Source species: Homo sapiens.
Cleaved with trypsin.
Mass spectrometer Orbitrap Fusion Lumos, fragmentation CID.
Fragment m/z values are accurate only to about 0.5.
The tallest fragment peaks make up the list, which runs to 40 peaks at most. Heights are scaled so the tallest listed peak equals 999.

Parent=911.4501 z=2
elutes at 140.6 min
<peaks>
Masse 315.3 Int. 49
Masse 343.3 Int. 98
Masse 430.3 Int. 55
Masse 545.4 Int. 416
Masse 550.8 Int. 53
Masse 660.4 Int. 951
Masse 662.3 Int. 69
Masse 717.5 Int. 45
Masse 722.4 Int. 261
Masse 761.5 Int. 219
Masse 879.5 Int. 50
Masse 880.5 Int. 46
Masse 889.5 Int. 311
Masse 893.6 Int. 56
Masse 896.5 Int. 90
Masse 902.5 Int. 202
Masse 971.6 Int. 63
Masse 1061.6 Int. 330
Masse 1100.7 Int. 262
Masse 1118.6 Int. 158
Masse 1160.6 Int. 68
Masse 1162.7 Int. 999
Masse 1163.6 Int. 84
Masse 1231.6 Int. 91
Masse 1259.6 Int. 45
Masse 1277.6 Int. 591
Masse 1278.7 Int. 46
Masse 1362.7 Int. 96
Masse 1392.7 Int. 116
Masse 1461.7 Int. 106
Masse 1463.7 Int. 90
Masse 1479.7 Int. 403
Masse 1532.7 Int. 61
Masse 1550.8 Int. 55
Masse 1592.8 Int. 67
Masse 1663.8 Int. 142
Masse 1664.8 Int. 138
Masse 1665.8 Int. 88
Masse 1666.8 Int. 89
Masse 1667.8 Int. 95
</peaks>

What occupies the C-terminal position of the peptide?
Arginine (R).

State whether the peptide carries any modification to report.
Yes: a TMT 6/10/11-plex tag on the N-terminus.

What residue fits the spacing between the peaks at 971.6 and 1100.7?
A difference of 129.1 is observed; it matches glutamate (E), residue mass 129.0.

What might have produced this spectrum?
(tmt)-ISDDTPLEMMTSPR
Match probability: 99%

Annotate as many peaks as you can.
* 1162.7 = y10
* 660.4 = b4
* 1277.6 = y11
* 545.4 = b3
* 1479.7 = y13
* 1061.6 = y9
* 1100.7 = b8
* 722.4 = y6
* 761.5 = b5
* 902.5 = precursor-H2O²⁺
* 1392.7 = y12
* 1461.7 = y13-H2O
* 343.3 = b1
* 1362.7 = b10
* 1231.6 = b9
* 1463.7 = b11
* 1163.6 = y10+i
* 971.6 = b7
* 1532.7 = b12-H2O
* 1550.8 = b12
* 430.3 = b2
* 315.3 = a1
* 1278.7 = y11+i
* 1259.6 = y11-H2O

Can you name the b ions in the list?
b1, b2, b3, b4, b5, b7, b8, b9, b10, b11 and b12.

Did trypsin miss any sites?
No.

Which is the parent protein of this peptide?
BCAS3 microtubule associated cell migration factor (BCAS3, Q9H6U6), residues 638 to 651.

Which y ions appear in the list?
y6, y9, y10, y11, y12 and y13.